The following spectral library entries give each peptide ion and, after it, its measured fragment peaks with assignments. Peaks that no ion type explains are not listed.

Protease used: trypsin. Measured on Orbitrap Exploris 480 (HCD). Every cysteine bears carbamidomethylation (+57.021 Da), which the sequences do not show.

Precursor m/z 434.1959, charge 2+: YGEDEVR
102.055 9 immonium E
136.076 100 immonium Y
158.092 3 y1-NH3
175.119 13 y1
193.097 6 a2
217.082 2 ED-CO internal
221.092 9 b2
245.077 2 ED internal
257.161 3 y2-NH3
274.187 9 y2
403.230 8 y3
518.257 10 y4
647.299 14 y5
686.308 3 y6-H2O
704.320 51 y6
Posterior probability: 0.99

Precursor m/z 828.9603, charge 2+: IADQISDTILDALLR
101.071 5 immonium Q
157.134 9 a2
175.119 5 y1
185.128 15 b2
187.072 2 AD internal
214.155 3 QI-CO internal
242.150 2 QI internal
244.093 20 DQ internal
288.202 3 y2
300.155 10 b3
315.130 14 ADQ internal
357.177 5 DQI internal
400.219 6 a4
401.287 4 y3
411.188 3 b4-NH3
428.214 32 b4
472.324 12 y4
513.303 8 a5
523.287 1 b5-H2O
524.272 2 b5-NH3
541.298 8 b5
587.351 9 y5
670.383 3 y12-H2O^2
700.435 19 y6
813.519 12 y7
820.454 2 p-NH3^2
826.392 2 b8-H2O
844.405 2 b8
914.566 16 y8
939.482 1 b9-H2O
1029.594 21 y9
1098.618 5 y10-H2O
1116.626 100 y10
1211.696 2 y11-H2O
1229.710 32 y11
1340.744 3 y12-NH3
1357.766 4 y12
1472.797 6 y13
1543.838 2 y14
Posterior probability: 0.99

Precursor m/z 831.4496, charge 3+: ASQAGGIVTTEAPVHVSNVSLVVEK
101.071 100 immonium Q
110.072 6 immonium H
129.066 10 AG internal
129.102 7 y1-H2O
131.081 10 a2
141.066 9 b2-H2O
147.113 11 y1
159.076 13 b2
172.108 5 QA-CO internal
198.087 7 SQ-H2O internal
200.103 13 QA internal
216.098 16 SQ internal
228.134 7 GGI internal
258.144 9 y2-H2O
269.124 34 b3-H2O
276.156 19 y2
287.135 43 b3
299.171 10 AGGI internal
358.172 27 b4
375.224 31 y3
403.184 5 TTEA internal
415.194 7 b5
454.204 9 b6-H2O
472.215 12 b6
474.294 12 y4
557.305 12 a7
567.288 10 b7-H2O
585.300 11 b7
605.844 16 y11^2
674.410 13 y6
703.905 33 y13^2
739.422 24 y14^2
803.945 7 y15^2
804.441 9 y15^2+i
825.778 5 p-NH3^3
854.468 24 y16^2
904.991 64 y17^2
954.526 78 y18^2
974.551 27 y9
1011.068 17 y19^2
1039.578 28 y20^2
1068.089 73 y21^2
1073.620 16 y10
1103.609 44 y22^2
1210.679 20 y11
1406.800 44 y13
1477.842 15 y14
Posterior probability: 0.99

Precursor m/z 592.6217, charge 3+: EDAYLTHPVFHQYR
101.071 8 immonium Q
102.055 13 a1
110.071 40 immonium H
120.081 24 immonium F
136.076 100 immonium Y
169.133 6 PV-CO internal
175.119 12 y1
197.128 6 PV internal
207.113 7 AY-CO internal
211.119 5 TH-CO internal
217.082 10 a2
227.066 13 b2-H2O
235.106 6 AY internal
239.114 25 TH internal
245.077 15 b2
316.114 6 b3
334.188 6 HPV internal
352.198 10 LTH internal
461.166 5 b4-H2O
466.241 8 y3
473.748 28 y7^2
542.278 19 y8^2
603.303 14 y4
649.344 23 y10^2
730.876 14 y11^2
731.377 14 y11^2+i
750.367 16 y5
766.395 10 y12^2
849.428 5 y6
946.489 100 y7
1083.550 6 y8
Posterior probability: 0.99

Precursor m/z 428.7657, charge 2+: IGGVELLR
143.118 18 a2
171.113 18 b2
175.119 29 y1
228.134 7 b3
288.203 15 y2
401.287 10 y3
530.330 16 y4
686.416 26 y6
743.441 100 y7
Posterior probability: 0.99

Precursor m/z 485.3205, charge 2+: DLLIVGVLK
129.102 4 y1-H2O
130.086 2 y1-NH3
147.113 6 y1
185.165 2 IV-CO internal
199.180 12 LL-CO internal
201.124 100 a2
213.160 2 IV internal
227.175 6 LL internal
229.118 47 b2
242.186 2 y2-H2O
256.165 6 VGV internal
260.197 12 y2
270.181 5 IVG internal
341.255 6 y3-H2O
342.202 15 b3
359.265 3 y3
369.249 9 IVGV internal
383.265 7 LIVG internal
416.286 15 y4
515.355 37 y5
628.439 46 y6
741.523 49 y7
Posterior probability: 0.99